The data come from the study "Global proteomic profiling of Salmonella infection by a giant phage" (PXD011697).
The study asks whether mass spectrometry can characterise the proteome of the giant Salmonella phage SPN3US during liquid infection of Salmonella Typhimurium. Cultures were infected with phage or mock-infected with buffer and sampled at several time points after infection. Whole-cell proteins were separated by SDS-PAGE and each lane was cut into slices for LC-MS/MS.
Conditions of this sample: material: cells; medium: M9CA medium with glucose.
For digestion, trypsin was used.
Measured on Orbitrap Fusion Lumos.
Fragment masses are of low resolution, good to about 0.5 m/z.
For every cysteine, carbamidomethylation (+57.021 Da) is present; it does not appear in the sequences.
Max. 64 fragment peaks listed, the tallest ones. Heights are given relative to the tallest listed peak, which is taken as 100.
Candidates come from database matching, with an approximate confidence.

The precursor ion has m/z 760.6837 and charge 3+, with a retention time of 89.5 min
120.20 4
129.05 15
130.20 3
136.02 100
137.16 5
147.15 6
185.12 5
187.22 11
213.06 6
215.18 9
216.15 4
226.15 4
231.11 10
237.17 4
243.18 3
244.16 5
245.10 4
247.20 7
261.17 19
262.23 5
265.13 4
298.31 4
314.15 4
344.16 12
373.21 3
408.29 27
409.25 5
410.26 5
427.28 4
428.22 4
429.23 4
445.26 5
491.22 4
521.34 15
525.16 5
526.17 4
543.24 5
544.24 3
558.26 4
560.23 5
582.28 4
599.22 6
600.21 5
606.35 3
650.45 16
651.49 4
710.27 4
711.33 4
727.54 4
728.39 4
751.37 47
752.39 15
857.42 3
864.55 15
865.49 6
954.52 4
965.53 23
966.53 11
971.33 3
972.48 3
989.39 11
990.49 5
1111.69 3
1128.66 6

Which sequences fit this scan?
#1 ETTNNGQEDYYTITELFNK | 0.99

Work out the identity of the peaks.
y1 147.15, y2 261.17, y3 408.29, y4 521.34, y5 650.45, y6 751.37, y7 864.55, y8 965.53, y9 1128.66, b2 231.11, b5 560.23, b9 989.39, y1-H2O 129.05, y2-H2O 243.18, y2-NH3 244.16, b3-H2O 314.15, b4-H2O 428.22, b5-NH3 543.24, b6-H2O 599.22, b7-NH3 728.39, b8-NH3 857.42, Imm-F 120.20, Imm-Y 136.02, y3+i 409.25, y5+i 651.49, y6+i 752.39, y7+i 865.49, y8+i 966.53, b9+i 990.49

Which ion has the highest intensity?
Ion Imm-Y is the peak at m/z 136.02: the immonium ion of tyrosine.

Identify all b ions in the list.
b2, b5 and b9.

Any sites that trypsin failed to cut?
None were missed.